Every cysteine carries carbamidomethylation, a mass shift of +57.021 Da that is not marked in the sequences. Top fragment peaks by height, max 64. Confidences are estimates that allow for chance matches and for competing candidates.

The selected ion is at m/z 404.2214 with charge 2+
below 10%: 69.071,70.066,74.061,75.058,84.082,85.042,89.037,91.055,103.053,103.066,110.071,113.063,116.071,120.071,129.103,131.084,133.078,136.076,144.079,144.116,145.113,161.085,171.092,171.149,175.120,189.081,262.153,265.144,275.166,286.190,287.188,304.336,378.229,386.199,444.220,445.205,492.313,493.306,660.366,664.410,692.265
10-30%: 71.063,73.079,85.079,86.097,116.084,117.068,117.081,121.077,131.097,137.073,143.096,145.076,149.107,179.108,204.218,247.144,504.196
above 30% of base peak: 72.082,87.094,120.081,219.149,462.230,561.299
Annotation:
m/z 72.08: immonium V
m/z 120.08: immonium F
m/z 175.12: y1
m/z 219.15: a2
m/z 247.14: b2
m/z 262.15: y2
m/z 444.22: y4-H2O
m/z 445.21: y4-NH3
m/z 462.23: y4
m/z 561.30: y5
m/z 660.37: y6
ID: FVVE[Methyl]GSR
Posterior probability: 85%
Next best: -
Calculated monoisotopic mass: 806.4287 Da
Precursor error: -0.5 ppm
Backbone bonds with an ion: 5 of 6
From protein: Transglutaminase (AGAP009099, D2K8K8)
Residues: 687-693
Protein's organism: Anopheles gambiae
Order not fixed by the main ion series: E4-G5

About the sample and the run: Organism(s): Anopheles gambiae str. PEST. Recorded for this sample: material: female atrium (lower reproductive tract); treatment: mated to unlabelled male; time: 24 hours post-mating; extract: pellet (insoluble fraction). Protease used: trypsin. MS instrument: Q Exactive HF | fragmentation: HCD.